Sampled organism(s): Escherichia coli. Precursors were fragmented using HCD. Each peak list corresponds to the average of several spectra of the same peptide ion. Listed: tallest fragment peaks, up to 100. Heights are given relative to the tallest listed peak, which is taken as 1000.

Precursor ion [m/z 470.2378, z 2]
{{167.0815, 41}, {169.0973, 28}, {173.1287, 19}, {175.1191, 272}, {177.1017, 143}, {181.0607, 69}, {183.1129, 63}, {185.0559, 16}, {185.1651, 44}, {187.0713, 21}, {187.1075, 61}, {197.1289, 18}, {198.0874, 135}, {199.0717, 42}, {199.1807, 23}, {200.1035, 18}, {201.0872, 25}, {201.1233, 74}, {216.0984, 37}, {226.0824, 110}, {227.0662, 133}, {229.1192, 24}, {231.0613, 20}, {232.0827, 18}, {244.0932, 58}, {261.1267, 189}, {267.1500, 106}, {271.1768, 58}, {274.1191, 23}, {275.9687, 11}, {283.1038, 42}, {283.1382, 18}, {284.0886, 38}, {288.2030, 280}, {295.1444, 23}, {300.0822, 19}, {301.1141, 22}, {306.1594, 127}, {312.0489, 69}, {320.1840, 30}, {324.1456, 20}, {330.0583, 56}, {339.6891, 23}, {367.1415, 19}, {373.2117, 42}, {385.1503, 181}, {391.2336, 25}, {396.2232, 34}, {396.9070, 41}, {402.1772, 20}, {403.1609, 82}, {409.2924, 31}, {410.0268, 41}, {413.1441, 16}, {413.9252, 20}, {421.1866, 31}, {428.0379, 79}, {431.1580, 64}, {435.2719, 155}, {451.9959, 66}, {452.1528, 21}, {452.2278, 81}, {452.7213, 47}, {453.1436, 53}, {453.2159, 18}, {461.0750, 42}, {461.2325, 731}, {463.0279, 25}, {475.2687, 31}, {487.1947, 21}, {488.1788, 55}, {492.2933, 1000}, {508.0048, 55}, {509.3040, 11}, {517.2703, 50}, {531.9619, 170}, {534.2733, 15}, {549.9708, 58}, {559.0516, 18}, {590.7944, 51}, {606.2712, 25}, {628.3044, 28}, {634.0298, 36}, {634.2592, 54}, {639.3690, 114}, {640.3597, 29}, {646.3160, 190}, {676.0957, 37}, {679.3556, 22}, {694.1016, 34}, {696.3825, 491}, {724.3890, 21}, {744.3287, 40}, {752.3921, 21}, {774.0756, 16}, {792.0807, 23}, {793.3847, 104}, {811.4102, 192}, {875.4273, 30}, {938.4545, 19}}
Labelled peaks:
175.12: y1
216.10: a2
226.08: b2-H2O
227.07: b2-NH3
244.09: b2
271.18: y2-NH3
283.10: b3-H2O
284.09: b3-NH3
288.20: y2
301.11: b3
320.18: y5++
431.16: b4-NH3
435.27: y3
461.23: prec-H2O++
475.27: y4-NH3
487.19: b5-H2O
488.18: b5-NH3
492.29: y4
634.26: b6-H2O
679.36: y6-NH3
696.38: y6
811.41: y7
Match: QDGFGFLR
P(correct): 99%
Mods: none
Chemical formula: C43H62N12O12
Calculated mass: 938.4610 Da
Bonds covered: 7 of 7
Taxon: Escherichia coli